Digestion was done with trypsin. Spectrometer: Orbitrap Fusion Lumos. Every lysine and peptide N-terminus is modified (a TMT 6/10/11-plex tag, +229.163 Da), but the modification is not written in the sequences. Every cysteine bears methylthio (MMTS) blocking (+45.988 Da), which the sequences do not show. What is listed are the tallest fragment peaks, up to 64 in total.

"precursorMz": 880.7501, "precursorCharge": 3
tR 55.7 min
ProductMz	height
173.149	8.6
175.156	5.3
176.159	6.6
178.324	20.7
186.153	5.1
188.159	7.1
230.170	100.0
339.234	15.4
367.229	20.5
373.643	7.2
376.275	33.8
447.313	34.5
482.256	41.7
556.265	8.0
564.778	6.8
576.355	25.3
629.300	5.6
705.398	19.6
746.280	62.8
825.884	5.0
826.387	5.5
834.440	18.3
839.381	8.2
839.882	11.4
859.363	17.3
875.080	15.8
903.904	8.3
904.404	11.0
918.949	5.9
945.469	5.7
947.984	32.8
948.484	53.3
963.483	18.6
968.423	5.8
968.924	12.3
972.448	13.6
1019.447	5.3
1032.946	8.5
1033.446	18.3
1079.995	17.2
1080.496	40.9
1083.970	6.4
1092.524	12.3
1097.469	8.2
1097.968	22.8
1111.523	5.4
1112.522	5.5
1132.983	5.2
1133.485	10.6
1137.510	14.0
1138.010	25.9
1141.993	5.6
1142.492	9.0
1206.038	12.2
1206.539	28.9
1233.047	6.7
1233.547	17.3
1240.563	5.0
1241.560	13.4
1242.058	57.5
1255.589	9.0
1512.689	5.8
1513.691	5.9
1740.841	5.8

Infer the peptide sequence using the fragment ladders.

At charge 3+, a precursor m/z of 880.7501 gives a neutral mass of 2639.228 Da.

Reading from the C-terminal end, the y series starts at water plus a proton (19.018):
y1 376.275: +357.257 = K(+229.16)
y2 447.313: +71.038 = A
y3 576.355: +129.042 = E
y4 705.398: +129.043 = maybe E
y5 834.440: +129.042 = E
y6 963.483: +129.043 = E
y7 1092.524: +129.041 = E
y8 1255.589: +163.065 = Y
y10 1512.689: +257.100 = a gap (could be A + W, or E + Q, in either order)
Remaining mass between the last y ion and MH+: 1127.55 = an unresolved gap

b ions, from the N-terminus, starting at a proton (1.007):
b1 367.229: +366.222 = H with the terminal +229.16
b2 482.256: +115.027 = D
b4 746.280: +264.024 = a gap (could be C(+45.99) + D, in either order)
b5 859.363: +113.083 = L/I
b6 972.448: +113.085 = L/I

The complement of y 1512.689 lies 156.11 from b 972.448: R

Together the steps give HD[gap 264.024]LLR[gap 257.100]YEEE[gap 129.043]EAK, with each open stretch written as its mass. Each L may be isoleucine.

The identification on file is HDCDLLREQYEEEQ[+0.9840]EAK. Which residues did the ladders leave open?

264.024: C[+45.9877]D, 264.024 by calculation
257.100: EQ, 257.101 by calculation
129.043: Q[+0.9840], 129.043 by calculation
Peptide mass: 2639.225 Da (calculated).

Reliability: confident
Peak identities:
* 376.275 = y1 +K
* 447.313 = y2 +A
* 576.355 = y3 +E
* 705.398 = y4 +Q[+0.9840]
* 834.440 = y5 +E
* 963.483 = y6 +E
* 1092.524 = y7 +E
* 1255.589 = y8 +Y
* 1512.689 = y10 +EQ
* 947.984 = y13++ +LLR
* 1079.995 = y15++ +CD
* 1137.510 = y16++ +D
* 367.229 = b1 +H
* 482.256 = b2 +D
* 746.280 = b4 +CD
* 373.643 = b4++
* 859.363 = b5 +L
* 972.448 = b6 +L
* 564.778 = b7++ +R
* 629.300 = b8++ +E
* 839.381 = b11++ +QYE
* 903.904 = b12++ +E
* 968.423 = b13++ +E
* 1032.946 = b14++ +Q[+0.9840]
* 1097.469 = b15++ +E
* 1132.983 = b16++ +A
* 945.469 = y6-H2O
* 826.387 = y11-NH3++
* 1111.523 = b7-NH3
* 556.265 = b7-NH3++
* 1240.563 = b8-NH3
* 339.234 = a1
* 875.080 = precursor-NH3+++
* 230.170 = whole tag
* 839.882 = b11++ iso1
* 904.404 = b12++ iso1
* 948.484 = y13++ iso1
* 968.924 = b13++ iso1
* 1033.446 = b14++ iso1
* 1080.496 = y15++ iso1
* 1112.522 = b7-NH3 iso1
* 1133.485 = b16++ iso1
* 1138.010 = y16++ iso1
* 1513.691 = y10 iso1